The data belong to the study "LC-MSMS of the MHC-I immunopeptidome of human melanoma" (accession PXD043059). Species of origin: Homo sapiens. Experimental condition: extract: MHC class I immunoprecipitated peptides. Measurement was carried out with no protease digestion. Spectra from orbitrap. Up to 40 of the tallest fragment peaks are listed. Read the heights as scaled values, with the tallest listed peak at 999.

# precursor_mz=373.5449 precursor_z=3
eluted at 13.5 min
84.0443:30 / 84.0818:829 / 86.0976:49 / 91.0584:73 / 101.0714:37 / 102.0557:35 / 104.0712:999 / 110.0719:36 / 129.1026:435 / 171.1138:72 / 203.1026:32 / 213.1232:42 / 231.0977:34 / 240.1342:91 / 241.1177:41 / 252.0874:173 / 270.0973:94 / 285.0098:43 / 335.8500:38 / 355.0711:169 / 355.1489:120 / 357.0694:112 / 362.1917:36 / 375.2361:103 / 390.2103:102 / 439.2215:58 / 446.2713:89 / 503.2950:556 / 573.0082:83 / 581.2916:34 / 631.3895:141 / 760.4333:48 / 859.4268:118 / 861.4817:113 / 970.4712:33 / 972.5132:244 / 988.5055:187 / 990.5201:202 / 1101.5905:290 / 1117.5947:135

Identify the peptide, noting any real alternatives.
- KETEKGASRI, almost certain, 99%

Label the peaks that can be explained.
{"375.2361": "y3", "446.2713": "y4", "503.2950": "y5", "631.3895": "y6", "760.4333": "y7", "861.4817": "y8", "990.5201": "y9", "972.5132": "y9-H2O", "240.1342": "b2-H2O", "241.1177": "b2-NH3", "84.0443": "E-H2O immonium", "84.0818": "K-NH3 immonium", "86.0976": "L/I immonium", "102.0557": "E immonium"}

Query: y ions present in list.
y3, y4, y5, y6, y7, y8 and y9.

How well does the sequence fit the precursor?
Using the theoretical m/z of 373.5437, one obtains an error of +3.3 ppm.

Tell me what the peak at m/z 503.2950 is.
m/z 503.2950 corresponds to y5, i.e. the last 5 residues (GASRI), charge 1+.

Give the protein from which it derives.
Cytoskeleton-associated protein 5 (CKAP5, Q14008), residues 1811 to 1820.